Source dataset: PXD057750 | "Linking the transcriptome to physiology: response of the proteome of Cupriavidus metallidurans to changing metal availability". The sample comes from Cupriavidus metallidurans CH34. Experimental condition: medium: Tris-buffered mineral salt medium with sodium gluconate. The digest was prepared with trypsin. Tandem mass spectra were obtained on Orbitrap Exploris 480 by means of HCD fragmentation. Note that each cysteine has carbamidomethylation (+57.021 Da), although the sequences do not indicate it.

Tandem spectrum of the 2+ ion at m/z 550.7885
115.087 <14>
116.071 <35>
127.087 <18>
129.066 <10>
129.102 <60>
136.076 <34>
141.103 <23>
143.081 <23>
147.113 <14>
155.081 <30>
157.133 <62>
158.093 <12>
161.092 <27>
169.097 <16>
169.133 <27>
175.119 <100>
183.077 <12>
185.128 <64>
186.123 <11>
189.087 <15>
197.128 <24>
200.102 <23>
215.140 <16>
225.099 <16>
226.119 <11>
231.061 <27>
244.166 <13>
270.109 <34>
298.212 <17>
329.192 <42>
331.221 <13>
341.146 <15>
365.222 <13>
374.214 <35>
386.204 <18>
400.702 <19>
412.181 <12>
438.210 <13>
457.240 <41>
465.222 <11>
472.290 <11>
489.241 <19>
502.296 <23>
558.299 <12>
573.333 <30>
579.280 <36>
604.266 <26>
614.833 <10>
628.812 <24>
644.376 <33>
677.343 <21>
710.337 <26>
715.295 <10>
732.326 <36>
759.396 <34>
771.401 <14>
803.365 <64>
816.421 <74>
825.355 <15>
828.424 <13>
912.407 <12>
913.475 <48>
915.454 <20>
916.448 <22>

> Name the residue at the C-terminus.
Arginine (R)

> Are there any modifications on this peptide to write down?
No, none to report.

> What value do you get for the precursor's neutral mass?
A neutral mass of 1099.562 Da follows from (m/z − 1.00728) × 2.

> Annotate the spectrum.
y1 +R (175.119); y4 +GAA (374.214); y5 +D (489.241); y6 +D (604.266); y7 +Q (732.326); y8 +A (803.365); y9 +L (916.448); b2 +AL (185.128); b3 +L (298.212); y1-NH3 (158.093); y7-NH3 (715.295); b7-NH3 (710.337); a2 (157.133); internal-GAA (200.102)

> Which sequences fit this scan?
ALLAQDDGAAR
Chance of being right: 99%
Close rivals: none

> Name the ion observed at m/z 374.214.
m/z 374.214 represents y4, namely the last 4 residues (GAAR), charge 1+.

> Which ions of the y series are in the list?
y1, y4, y5, y6, y7, y8 and y9.

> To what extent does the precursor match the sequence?
Calculation gives m/z 550.7884, hence an error of +0.2 ppm.